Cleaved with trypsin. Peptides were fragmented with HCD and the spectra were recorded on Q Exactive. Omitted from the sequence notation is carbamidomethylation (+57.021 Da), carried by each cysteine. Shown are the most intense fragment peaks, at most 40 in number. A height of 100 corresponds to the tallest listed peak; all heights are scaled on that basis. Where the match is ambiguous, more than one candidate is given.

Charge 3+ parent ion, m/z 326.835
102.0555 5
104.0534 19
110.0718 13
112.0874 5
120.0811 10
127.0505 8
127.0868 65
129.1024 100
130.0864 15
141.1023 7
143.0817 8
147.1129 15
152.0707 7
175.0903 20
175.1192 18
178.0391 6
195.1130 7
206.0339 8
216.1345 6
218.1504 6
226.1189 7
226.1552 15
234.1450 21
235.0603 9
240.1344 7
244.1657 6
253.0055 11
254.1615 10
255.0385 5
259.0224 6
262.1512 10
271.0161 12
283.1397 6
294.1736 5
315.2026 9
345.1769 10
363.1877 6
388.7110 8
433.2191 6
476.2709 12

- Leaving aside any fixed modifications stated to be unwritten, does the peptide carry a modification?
  No modifications to list.

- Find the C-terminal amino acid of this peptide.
  K (lysine).

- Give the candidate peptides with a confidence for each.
  - AMGDKIESK	99%

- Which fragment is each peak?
  y1-H2O 129.10; y2 234.15; a2 175.09; immonium M 104.05; y1-NH3 130.09; y1 147.11; y4 476.27; y3-H2O 345.18; y7 2+ 388.71; y3 363.19; y2-H2O 216.13; immonium E 102.06; y5-NH3 2+ 294.17

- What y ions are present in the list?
  y1, y2, y3, y4 and y7.